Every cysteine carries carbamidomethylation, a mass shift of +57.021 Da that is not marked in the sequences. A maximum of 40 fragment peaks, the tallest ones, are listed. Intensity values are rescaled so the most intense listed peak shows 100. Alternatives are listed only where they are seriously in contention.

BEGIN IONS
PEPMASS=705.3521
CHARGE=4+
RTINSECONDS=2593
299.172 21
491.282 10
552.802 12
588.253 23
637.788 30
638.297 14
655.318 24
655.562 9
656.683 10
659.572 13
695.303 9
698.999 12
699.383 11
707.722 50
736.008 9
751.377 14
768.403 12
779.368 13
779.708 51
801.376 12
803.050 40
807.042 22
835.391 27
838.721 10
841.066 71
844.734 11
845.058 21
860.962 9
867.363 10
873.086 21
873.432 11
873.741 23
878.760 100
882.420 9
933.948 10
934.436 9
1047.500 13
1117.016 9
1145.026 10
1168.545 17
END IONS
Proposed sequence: AILNANQNIHQIVDVCEEHEKESK
Conf.: 90%
Mods: only the fixed ones
Formula: C118H192N36O42S
Calculated mass: 2817.3716 Da
Mass error: +2.7 ppm
Explained intensity: 46%
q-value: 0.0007
Precursor neutral mass: 2817.379 Da
Peak identities: 299.17 int(LNA), 491.28 y4, 588.25 y9++, 637.79 y10++, 695.30 y11++, 779.37 y19+++, 801.38 y13++, 803.05 y20+++, 841.07 y21+++, 878.76 y22+++, 933.95 y15++, 1047.50 y17++, 1168.55 y19++

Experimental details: The sample material stems from Adineta vaga. The sample: material: whole animal soluble protein extract. The sample was digested using trypsin. The peptides were measured on timsTOF Pro.